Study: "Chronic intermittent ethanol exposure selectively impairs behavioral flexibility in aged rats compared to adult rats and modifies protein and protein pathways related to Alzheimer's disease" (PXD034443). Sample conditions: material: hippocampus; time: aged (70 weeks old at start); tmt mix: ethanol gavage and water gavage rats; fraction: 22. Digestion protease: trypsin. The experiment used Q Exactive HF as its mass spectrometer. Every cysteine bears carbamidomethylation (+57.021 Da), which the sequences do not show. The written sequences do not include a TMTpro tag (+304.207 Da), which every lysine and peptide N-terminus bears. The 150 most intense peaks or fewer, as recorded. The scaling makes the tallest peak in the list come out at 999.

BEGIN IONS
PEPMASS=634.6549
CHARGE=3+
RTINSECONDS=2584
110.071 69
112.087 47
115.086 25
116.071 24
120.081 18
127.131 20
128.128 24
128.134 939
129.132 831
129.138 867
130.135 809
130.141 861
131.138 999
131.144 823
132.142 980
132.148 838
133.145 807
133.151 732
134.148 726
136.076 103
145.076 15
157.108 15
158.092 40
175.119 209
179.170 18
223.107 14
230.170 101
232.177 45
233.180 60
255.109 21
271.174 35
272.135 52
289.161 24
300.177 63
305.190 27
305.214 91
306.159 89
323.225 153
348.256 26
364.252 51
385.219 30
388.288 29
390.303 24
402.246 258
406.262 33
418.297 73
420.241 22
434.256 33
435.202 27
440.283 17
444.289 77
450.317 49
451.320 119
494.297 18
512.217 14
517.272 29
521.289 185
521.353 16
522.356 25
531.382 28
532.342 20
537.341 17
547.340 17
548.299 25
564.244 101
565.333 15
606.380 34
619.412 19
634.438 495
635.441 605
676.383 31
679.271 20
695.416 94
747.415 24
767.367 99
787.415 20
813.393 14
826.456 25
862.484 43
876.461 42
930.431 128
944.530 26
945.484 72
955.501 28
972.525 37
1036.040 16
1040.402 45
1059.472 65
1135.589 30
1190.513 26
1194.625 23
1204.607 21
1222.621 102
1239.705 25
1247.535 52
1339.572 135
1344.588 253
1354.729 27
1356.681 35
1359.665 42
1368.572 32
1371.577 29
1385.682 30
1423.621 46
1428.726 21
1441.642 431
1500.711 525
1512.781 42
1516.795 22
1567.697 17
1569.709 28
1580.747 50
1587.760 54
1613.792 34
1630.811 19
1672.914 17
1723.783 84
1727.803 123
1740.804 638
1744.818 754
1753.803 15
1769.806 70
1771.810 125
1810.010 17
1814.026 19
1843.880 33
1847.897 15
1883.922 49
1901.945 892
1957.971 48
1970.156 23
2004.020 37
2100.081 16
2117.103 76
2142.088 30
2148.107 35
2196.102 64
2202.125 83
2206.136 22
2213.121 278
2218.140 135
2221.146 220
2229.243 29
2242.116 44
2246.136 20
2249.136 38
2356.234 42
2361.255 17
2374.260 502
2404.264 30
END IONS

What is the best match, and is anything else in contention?
RPPGMEYSYDINR
Reliability: 0.99

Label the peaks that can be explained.
y1+ (175.119); y2+ (289.161); y3+ (402.246); y4+ (517.272); y6+ (767.367); y7+ (930.431); y8+ (1059.472); y9+ (1190.513); y10+ (1247.535); y11+ (1344.588); y12+ (1441.642); b6+ (972.525); b7+ (1135.589); b8+ (1222.621); b9+ (1385.682); b10+ (1500.711); b11+ (1613.792); y1-H2O+ (157.108); y1-NH3+ (158.092); y2-NH3+ (272.135); y3-NH3+ (385.219); y12-H2O+ (1423.621); b2-NH3++ (271.174); b4-NH3+ (695.416); b5-NH3+ (826.456); b6-NH3+ (955.501); b8-H2O+ (1204.607); a6+ (944.530); a8+ (1194.625); precursor+ (1901.945); int. PPGME (512.217); R-NH3 immonium (112.087); Y immonium (136.076); tag ion (305.214); reporter ion (127.131); reporter ion (128.128); reporter ion (128.134); reporter ion (129.132); reporter ion (129.138); reporter ion (130.135); reporter ion (130.141); reporter ion (131.138); reporter ion (131.144); reporter ion (132.142); reporter ion (132.148); reporter ion (133.145); reporter ion (133.151); reporter ion (134.148)

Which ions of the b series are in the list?
b6, b7, b8, b9, b10 and b11.

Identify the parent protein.
Fibroblast growth factor receptor (Fgfr2, F1LSG7), residues 600 to 612; the same sequence is also encoded elsewhere (other genes: 2).

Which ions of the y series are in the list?
y1, y2, y3, y4, y6, y7, y8, y9, y10, y11 and y12.

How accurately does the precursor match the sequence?
Theoretical m/z 634.6548; mass error +0.1 ppm.